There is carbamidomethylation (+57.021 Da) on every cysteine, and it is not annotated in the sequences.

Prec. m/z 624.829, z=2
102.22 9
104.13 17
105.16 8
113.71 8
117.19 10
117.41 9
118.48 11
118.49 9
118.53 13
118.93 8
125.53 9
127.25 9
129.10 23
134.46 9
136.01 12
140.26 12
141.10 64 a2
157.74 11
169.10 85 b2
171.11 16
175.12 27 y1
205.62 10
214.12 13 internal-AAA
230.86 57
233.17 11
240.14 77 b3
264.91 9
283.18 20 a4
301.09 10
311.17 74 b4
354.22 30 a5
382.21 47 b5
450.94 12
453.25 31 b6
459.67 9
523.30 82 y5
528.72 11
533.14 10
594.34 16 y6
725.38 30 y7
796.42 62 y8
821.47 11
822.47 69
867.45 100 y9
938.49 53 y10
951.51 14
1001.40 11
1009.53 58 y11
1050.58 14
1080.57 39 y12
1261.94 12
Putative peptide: APAAAAAMAPPGPR, 99%
PTMs: none
Formula: C54H89N17O15S
Explained intensity: 66%
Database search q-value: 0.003
Order not fixed by the main ion series: A1-P2, P10-P13

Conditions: Origin (species): Mus musculus. Enzyme used for proteolysis: trypsin. Source instrument: Q Exactive HF. The software merged each recognised isotope cluster into one peak at charge 1.